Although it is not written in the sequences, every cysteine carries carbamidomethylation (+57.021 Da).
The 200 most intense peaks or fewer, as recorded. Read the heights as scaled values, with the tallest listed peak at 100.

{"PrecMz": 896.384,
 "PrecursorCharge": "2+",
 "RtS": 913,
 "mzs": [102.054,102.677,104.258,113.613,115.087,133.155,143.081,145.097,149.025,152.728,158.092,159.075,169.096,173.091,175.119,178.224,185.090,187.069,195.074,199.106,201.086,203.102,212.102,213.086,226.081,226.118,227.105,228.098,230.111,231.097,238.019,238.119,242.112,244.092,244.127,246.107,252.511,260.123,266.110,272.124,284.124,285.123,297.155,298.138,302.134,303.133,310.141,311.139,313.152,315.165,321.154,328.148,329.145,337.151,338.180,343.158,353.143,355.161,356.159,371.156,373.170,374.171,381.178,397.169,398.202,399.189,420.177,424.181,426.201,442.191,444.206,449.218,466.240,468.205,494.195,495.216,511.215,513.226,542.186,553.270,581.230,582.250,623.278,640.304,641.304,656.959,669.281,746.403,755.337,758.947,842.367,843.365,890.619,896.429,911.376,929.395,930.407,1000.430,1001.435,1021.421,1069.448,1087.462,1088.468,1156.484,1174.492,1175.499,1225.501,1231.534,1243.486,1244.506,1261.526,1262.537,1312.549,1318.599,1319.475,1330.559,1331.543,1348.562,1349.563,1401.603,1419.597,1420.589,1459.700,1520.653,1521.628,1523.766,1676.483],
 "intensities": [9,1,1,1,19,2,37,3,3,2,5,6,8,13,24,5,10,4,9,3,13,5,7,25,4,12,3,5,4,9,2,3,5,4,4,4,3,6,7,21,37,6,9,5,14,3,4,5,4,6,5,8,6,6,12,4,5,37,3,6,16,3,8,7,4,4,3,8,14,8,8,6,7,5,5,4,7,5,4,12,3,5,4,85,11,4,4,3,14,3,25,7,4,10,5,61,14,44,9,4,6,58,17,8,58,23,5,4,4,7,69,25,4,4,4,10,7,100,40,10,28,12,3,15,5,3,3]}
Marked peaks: 102.054 [imm E], 115.087 [a2], 143.081 [b2], 145.097 [internal TA-CO], 158.092 [y1-NH3], 159.075 [internal AS], 173.091 [internal TA], 175.119 [y1], 201.086 [internal AE], 203.102 [internal ET-CO], 213.086 [internal ET-H2O], 228.098 [internal ASS-H2O], 231.097 [internal ET], 242.112 [internal TAS-H2O], 244.127 [a3], 246.107 [internal ASS], 260.123 [internal TAS], 272.124 [b3], 284.124 [internal AET-H2O], 302.134 [internal AET], 321.154 [y2-NH3], 338.180 [y2], 355.161 [b4-H2O], 373.170 [b4], 374.171 [b4 13C], 426.201 [b5-H2O], 444.206 [b5], 449.218 [y3-NH3], 466.240 [y3], 513.226 [b6-H2O], 553.270 [y4], 623.278 [y5-NH3], 640.304 [y5], 641.304 [y5 13C], 755.337 [y6], 842.367 [y7], 843.365 [y7 13C], 911.376 [y8-H2O], 929.395 [y8], 1000.430 [y9], 1001.435 [y9 13C], 1069.448 [y10-H2O], 1087.462 [y10], 1088.468 [y10 13C], 1156.484 [y11-H2O], 1174.492 [y11], 1175.499 [y11 13C], 1244.506 [y12-NH3], 1261.526 [y12], 1262.537 [y12 13C], 1330.559 [y13-H2O], 1331.543 [y13-NH3], 1348.562 [y13], 1349.563 [y13 13C], 1419.597 [y14], 1420.589 [y14 13C], 1520.653 [y15]
Best candidate: AAETASSSSASSDSSQYR
Est. probability: 0.99
Bonds covered: 16 of 17; Precursor neutral mass: 1790.753 Da; Residues whose order the peaks leave open: none

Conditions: Sample details: run type: standard. Fragment ions were generated by HCD. Source: synthetic peptides.